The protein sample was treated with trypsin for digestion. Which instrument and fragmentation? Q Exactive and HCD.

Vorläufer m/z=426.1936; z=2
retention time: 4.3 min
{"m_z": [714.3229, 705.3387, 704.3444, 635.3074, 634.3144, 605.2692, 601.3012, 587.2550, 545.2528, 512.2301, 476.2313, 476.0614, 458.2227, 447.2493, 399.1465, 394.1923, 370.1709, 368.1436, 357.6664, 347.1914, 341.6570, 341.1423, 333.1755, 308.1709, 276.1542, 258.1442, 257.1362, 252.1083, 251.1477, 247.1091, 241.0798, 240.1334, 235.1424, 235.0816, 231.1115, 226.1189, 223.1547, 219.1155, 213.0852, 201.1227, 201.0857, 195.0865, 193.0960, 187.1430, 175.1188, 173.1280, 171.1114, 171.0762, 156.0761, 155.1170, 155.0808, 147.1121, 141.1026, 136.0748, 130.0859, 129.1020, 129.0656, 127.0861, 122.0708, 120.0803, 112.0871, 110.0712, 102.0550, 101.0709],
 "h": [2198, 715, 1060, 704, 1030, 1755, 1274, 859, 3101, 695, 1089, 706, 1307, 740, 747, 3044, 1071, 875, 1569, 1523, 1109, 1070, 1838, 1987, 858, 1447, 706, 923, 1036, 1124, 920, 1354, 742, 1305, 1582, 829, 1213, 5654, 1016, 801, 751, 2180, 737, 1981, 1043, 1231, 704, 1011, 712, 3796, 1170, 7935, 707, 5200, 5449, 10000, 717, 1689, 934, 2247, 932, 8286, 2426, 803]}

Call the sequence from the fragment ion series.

Precursor at m/z 426.1936 and 2+, hence neutral mass 850.373 Da.

Here is the y series, read from the C-terminus and starting from water plus a proton (19.018):
y1 147.1121: +128.0943 = K
y2 276.1542: +129.0421 = E
y3 347.1914: +71.0372 = A
y4 476.2313: +129.0399 = E
y5 605.2692: +129.0379 = E
y6 704.3444: +99.0752 = V
The gap from the last y ion to the whole peptide (MH+) is 147.04, which corresponds to M(+15.99)

The match is M(ox)VEEAEK (calculated mass 850.374 Da).

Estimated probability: 99%
Ions assigned:
m/z 102.0550: E immonium
m/z 129.1020: y1-H2O+
m/z 130.0859: y1-NH3+
m/z 147.1121: y1+
m/z 219.1155: a2+
m/z 247.1091: b2+
m/z 258.1442: y2-H2O+
m/z 276.1542: y2+
m/z 347.1914: y3+
m/z 394.1923: p-CH4SO++
m/z 458.2227: y4-H2O+
m/z 476.2313: y4+
m/z 512.2301: b5-CH4SO+
m/z 605.2692: y5+
m/z 704.3444: y6+